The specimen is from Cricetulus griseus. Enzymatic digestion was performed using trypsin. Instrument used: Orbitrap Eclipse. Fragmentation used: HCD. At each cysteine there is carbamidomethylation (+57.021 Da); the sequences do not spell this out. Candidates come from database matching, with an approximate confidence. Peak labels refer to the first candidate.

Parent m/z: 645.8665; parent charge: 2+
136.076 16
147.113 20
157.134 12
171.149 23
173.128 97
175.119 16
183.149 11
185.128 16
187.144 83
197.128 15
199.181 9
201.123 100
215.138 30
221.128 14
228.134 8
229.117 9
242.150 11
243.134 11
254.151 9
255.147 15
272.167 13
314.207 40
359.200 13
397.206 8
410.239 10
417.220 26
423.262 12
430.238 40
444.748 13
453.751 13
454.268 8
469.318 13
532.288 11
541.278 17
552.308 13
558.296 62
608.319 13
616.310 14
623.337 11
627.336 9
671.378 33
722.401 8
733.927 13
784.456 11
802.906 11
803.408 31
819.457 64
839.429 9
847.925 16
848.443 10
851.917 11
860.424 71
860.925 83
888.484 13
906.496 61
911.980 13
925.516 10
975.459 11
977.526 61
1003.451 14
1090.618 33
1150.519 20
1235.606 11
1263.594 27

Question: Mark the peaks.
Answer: 136.076 imm. Y; 147.113 y1; 173.128 a2; 201.123 b2; 314.207 b3; 397.206 int PVAE; 410.239 y7^2; 423.262 y3; 444.748 y8-H2O^2; 453.751 y8^2; 454.268 b5-H2O; 552.308 y4; 623.337 y5; 722.401 y6; 819.457 y7; 888.484 y8-H2O; 906.496 y8; 977.526 y9; 1090.618 y10

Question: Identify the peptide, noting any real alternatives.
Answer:
#1 SLLASPVAEYLK, 0.99

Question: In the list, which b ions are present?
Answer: b2 and b3.

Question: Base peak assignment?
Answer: The peak at m/z 201.123 is assigned to b2, which represents the first 2 residues (SL), charge 1+.

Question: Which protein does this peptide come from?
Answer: Adenylyl cyclase-associated protein (Cap1, G3HN88), residues 48 to 59.

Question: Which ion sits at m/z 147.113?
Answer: m/z 147.113 is y1: the last residue (K), charge 1+.